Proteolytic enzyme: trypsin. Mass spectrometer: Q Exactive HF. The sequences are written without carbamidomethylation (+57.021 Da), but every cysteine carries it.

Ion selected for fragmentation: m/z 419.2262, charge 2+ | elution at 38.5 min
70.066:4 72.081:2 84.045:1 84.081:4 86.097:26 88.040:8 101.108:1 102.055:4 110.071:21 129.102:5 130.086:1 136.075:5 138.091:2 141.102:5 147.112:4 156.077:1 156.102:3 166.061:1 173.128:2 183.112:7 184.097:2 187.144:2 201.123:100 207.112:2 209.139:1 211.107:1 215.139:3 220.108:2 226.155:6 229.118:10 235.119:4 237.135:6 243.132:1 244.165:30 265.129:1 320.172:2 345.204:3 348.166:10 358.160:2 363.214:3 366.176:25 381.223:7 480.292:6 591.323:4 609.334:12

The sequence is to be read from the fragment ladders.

The precursor at m/z 419.2262 with charge 2+ has a neutral mass of 836.438 Da.

We read the y series from the C-terminus, starting from water plus a proton (19.018):
y1 147.112: +128.094 = K
y2 244.165: +97.053 = P
y3 381.223: +137.058 = H
y4 480.292: +99.069 = V
y5 609.334: +129.042 = E
Gap from the last y ion to MH+: 228.11 = a gap consistent with D + L/I, or E + V, or M + P

Here is the b series, read from the N-terminus and starting from a proton (1.007):
b2 229.118: +228.111 = a gap consistent with D + L/I, or E + V, or M + P
b3 358.160: +129.042 = E

Combined: [228.111 Da]EVHPK. These steps give only the mass of each gap.

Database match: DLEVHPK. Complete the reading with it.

- DL: calculated 228.111, observed 228.111
Calculated mass 836.439 Da; observed 836.438 Da.

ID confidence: confident, 99%
Identified fragments:
- imm P, 70.066
- imm V, 72.081
- imm E-H2O, 84.045
- imm K-NH3, 84.081
- imm L/I, 86.097
- a1, 88.040
- imm K, 101.108
- imm E, 102.055
- imm H, 110.071
- y1-H2O, 129.102
- y1-NH3, 130.086
- y1, 147.112
- a2, 201.123
- internal-VH-CO, 209.139
- b2-H2O, 211.107
- internal-LE-CO, 215.139
- y2-H2O, 226.155
- b2, 229.118
- internal-HP, 235.119
- internal-VH, 237.135
- internal-LE, 243.132
- y2, 244.165
- internal-EVH-H2O, 348.166
- b3, 358.160
- y3-H2O, 363.214
- internal-EVH, 366.176
- y3, 381.223
- y4, 480.292
- y5-H2O, 591.323
- y5, 609.334